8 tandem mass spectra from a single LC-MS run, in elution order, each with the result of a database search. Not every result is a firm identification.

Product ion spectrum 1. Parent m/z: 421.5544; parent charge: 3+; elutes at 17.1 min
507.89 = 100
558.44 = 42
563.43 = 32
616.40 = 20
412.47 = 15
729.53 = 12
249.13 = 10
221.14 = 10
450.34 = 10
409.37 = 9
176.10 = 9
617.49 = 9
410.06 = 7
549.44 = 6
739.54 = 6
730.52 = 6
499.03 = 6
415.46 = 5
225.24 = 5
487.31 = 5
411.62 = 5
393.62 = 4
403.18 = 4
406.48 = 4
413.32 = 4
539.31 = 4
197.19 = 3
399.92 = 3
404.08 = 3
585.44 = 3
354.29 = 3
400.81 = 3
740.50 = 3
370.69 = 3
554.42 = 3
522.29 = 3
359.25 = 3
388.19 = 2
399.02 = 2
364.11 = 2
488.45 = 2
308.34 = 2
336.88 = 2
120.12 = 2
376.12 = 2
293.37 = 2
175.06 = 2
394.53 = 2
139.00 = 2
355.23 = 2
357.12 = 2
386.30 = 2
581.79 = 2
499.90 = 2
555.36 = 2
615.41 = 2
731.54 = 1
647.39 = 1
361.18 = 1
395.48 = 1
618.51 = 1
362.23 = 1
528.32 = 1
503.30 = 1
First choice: FTDLNSPQK(+57.02)R
How sure: 65%
Could also be: none of these [35%]
Marked peaks:
585.44: y(4)
336.88: y(5)²⁺
450.34: y(7)²⁺
507.89: y(8)²⁺
558.44: y(9)²⁺
249.13: b(2)
364.11: b(3)
388.19: b(7)²⁺
221.14: a(2)

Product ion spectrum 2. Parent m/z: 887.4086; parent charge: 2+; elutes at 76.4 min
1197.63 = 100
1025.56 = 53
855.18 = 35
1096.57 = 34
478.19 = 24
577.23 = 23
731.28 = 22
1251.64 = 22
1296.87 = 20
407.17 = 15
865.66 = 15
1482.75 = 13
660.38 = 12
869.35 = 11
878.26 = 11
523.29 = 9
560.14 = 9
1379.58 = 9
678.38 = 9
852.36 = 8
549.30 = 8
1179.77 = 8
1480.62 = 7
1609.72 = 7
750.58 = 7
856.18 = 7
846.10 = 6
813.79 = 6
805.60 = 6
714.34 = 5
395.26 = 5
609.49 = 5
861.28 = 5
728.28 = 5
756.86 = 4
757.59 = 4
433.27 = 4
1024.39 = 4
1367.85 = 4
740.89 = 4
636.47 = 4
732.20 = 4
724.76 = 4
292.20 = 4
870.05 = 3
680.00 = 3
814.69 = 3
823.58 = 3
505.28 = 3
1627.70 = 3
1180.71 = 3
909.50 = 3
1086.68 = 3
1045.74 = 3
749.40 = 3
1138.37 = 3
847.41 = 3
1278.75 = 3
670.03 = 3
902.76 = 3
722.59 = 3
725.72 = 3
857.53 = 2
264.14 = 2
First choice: (+57.02)-YADAVTAC(+57.02)DNIQTFK
How sure: 65%
Could also be: none of these [35%]
Marked peaks:
395.26: y(3)
523.29: y(4)
636.47: y(5)
750.58: y(6)
865.66: y(7)
433.27: y(7)²⁺
1025.56: y(8)
1096.57: y(9)
1197.63: y(10)
1296.87: y(11)
1367.85: y(12)
1482.75: y(13)
292.20: b(2)
407.17: b(3)
478.19: b(4)
577.23: b(5)
678.38: b(6)
749.40: b(7)
909.50: b(8)
1024.39: b(9)
1138.37: b(10)
1251.64: b(11)
1379.58: b(12)
1480.62: b(13)
1627.70: b(14)
505.28: y(4)-H2O
847.41: y(7)-H2O
1278.75: y(11)-H2O
660.38: b(6)-H2O
731.28: b(7)-H2O
1609.72: b(14)-H2O
264.14: a(2)
549.30: a(5)
878.26: parent-H2O²⁺
732.20: b(7)-H2O M+1

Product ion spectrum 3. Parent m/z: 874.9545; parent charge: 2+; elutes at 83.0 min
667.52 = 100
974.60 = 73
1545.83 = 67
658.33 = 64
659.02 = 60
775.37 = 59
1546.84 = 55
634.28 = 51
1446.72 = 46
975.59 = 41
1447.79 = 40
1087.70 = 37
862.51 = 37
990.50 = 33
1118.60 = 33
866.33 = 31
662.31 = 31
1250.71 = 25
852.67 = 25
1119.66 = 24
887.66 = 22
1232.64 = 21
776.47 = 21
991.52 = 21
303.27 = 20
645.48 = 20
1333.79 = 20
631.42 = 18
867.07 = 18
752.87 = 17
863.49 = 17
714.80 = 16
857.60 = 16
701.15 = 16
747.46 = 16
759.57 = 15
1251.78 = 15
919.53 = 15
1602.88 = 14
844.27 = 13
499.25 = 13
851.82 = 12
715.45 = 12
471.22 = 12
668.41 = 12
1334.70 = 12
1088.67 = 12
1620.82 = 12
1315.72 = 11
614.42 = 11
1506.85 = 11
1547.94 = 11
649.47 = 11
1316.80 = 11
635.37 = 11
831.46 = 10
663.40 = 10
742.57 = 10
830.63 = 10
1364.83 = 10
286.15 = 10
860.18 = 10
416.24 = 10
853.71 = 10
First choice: not identified

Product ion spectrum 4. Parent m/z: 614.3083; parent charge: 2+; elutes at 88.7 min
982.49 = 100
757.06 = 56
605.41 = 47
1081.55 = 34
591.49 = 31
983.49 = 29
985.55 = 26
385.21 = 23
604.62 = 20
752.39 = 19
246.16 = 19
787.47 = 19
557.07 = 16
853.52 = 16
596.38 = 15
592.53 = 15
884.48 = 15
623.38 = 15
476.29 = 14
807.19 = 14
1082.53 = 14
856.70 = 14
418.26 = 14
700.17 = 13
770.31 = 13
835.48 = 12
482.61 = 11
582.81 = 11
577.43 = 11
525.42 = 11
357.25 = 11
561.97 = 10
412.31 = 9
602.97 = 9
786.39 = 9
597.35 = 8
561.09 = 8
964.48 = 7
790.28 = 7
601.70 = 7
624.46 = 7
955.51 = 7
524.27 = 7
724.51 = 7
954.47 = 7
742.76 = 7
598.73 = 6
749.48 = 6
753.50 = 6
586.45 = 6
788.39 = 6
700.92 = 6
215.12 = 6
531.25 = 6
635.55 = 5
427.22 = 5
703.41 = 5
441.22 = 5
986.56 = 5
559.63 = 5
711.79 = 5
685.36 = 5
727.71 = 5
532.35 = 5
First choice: M(+15.99)LT(-18.01)NFFTEVK
How sure: 60%
Could also be: none of these [40%]
Marked peaks:
246.16: y(2)
476.29: y(4)
623.38: y(5)
770.31: y(6)
884.48: y(7)
752.39: b(6)
853.52: b(7)
982.49: b(8)
1081.55: b(9)
357.25: y(3)-H2O
441.22: b(4)-NH3
835.48: b(7)-H2O
964.48: b(8)-H2O
954.47: a(8)
605.41: parent-H2O²⁺
624.46: y(5) M+1
983.49: b(8) M+1
1082.53: b(9) M+1

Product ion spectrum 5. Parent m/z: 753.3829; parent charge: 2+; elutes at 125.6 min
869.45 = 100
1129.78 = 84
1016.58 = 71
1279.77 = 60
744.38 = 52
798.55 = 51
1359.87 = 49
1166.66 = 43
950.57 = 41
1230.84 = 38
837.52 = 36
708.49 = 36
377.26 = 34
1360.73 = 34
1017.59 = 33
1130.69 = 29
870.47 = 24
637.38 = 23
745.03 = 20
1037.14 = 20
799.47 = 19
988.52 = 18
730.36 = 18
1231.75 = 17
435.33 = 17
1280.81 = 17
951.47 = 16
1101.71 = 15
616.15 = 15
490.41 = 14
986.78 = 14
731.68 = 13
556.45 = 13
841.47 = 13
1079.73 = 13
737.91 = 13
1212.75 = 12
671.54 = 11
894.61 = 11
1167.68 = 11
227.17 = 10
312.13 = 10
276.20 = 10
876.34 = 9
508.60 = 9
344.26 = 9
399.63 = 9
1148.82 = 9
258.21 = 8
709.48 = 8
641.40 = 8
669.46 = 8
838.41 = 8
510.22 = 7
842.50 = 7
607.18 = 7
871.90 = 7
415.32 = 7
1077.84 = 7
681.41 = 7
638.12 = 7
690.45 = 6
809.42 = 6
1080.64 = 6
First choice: unidentified

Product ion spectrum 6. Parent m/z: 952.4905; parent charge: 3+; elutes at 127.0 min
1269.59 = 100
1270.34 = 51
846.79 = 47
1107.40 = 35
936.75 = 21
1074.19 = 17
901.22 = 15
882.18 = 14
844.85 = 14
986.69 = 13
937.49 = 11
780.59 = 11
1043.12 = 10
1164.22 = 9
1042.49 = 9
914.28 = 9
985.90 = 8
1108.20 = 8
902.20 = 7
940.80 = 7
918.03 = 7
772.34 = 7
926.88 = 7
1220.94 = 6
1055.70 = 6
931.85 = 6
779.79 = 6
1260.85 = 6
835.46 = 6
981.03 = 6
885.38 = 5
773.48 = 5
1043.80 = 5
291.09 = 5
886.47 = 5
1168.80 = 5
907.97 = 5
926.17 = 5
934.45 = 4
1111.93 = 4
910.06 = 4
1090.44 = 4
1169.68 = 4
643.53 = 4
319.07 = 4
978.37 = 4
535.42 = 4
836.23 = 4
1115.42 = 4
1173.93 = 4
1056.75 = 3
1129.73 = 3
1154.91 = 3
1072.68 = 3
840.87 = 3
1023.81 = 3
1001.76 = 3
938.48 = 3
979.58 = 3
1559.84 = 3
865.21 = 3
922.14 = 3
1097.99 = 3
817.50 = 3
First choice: (+26.02)-EYPNIEIVAIEPEASPVLSGGEPGPHK
How sure: 40%
Could also be: none of these [60%]
Marked peaks:
535.42: y(5)
978.37: y(10)
844.85: y(17)²⁺
901.22: y(18)²⁺
936.75: y(19)²⁺
985.90: y(20)²⁺
1042.49: y(21)²⁺
1107.40: y(22)²⁺
1220.94: y(24)²⁺
1269.59: y(25)²⁺
846.79: y(25)³⁺
319.07: b(2)
772.34: b(6)
885.38: b(7)
1055.70: b(9)
1168.80: b(10)
291.09: a(2)
1056.75: b(9) M+1
1169.68: b(10) M+1

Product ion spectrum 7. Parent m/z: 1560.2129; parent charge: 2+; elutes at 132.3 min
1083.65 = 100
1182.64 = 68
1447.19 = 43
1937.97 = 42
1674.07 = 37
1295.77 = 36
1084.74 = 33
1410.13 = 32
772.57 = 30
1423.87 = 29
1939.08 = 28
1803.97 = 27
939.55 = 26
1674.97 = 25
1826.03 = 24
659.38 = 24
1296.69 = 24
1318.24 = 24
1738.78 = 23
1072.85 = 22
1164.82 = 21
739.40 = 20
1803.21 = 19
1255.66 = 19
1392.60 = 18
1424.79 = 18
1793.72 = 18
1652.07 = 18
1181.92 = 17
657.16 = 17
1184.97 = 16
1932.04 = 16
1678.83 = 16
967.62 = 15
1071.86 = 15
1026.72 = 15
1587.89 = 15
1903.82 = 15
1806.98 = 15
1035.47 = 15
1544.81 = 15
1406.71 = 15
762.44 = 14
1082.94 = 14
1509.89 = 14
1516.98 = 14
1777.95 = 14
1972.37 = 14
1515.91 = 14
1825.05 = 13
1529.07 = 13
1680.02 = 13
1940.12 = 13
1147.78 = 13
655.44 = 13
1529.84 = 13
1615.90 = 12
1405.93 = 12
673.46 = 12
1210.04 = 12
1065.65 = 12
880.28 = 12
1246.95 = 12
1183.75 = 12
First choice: TVTFVELPGDEEESYQIVGSAESDAFN(+0.98)GK
How sure: 55%
Could also be: none of these [45%]
Marked peaks:
739.40: y(7)
939.55: y(9)
1026.72: y(10)
1083.65: y(11)
1182.64: y(12)
1295.77: y(13)
1423.87: y(14)
1674.07: y(16)
1932.04: y(18)
1410.13: y(26)²⁺
1509.89: y(28)²⁺
1825.05: b(16)
1937.97: b(17)
1065.65: y(11)-H2O
1406.71: y(14)-NH3
659.38: b(6)-H2O
772.57: b(7)-H2O
1515.91: b(14)-H2O
1678.83: b(15)-H2O
1806.98: b(16)-H2O
762.44: a(7)
1084.74: y(11) M+1
1183.75: y(12) M+1
1296.69: y(13) M+1
1424.79: y(14) M+1
1516.98: b(14)-H2O M+1
1674.97: y(16) M+1
1680.02: b(15)-H2O M+1
1939.08: b(17) M+1

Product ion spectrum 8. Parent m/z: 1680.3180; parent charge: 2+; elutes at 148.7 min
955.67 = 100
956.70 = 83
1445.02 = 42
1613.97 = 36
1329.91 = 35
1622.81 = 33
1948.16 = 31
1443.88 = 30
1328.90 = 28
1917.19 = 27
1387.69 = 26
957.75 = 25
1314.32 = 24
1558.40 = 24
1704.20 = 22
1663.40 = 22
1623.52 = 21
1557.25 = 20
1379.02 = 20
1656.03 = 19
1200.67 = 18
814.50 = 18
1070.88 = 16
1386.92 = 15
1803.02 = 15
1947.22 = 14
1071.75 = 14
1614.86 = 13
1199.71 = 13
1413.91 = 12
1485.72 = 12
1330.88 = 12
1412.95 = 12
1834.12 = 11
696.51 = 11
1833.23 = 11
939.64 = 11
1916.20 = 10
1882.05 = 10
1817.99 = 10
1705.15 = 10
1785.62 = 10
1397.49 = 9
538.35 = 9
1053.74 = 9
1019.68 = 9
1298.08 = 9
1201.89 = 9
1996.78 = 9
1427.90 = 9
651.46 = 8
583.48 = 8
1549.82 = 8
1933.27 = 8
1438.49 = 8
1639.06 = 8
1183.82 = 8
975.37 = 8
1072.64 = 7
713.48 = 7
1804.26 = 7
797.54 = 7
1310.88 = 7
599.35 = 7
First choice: DENLDNLKEEIVNEFIDEEDPENELLIK as its M+1 isotope
How sure: 70%
Could also be: DENLDN(+0.98)LKEEIVNEFIDEEDPENELLIK [15%]; DENLDNLKEEIVN(+0.98)EFIDEEDPENELLIK [10%]; DEN(+0.98)LDNLKEEIVNEFIDEEDPENELLIK [5%]
The extra dalton could be deamidation or an isotope peak.
Marked peaks (first sequence):
955.67: y(8)
1070.88: y(9)
1199.71: y(10)
1328.90: y(11)
1443.88: y(12)
1704.20: y(14)
1833.23: y(15)
1947.22: y(16)
1329.91: y(22)²⁺
1386.92: y(23)²⁺
814.50: b(7)
1200.67: b(10)
1412.95: b(12)
1656.03: b(14)
1803.02: b(15)
1916.20: b(16)
1310.88: y(11)-H2O
797.54: b(7)-NH3
1183.82: b(10)-NH3
1639.06: b(14)-NH3
1053.74: b(9)-H2O or y(9)-NH3
1413.91: b(12) M+1
1705.15: y(14) M+1
1834.12: y(15) M+1

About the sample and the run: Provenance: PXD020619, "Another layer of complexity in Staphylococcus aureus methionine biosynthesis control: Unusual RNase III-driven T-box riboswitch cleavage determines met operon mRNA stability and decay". Sample organism: Staphylococcus aureus subsp. aureus str. Newman. Conditions of this sample: strain: Newman; material: cells; medium: chemically defined medium without methionine; treatment: methionine addition after methionine deprivation; dose: 10 mM methionine; time: 60 min after methionine addition; method: Orbitrap Elite, label-free. Protein digestion was performed with trypsin. Ions fragmented via CID. MS2 resolution: low (0.5 m/z tolerance).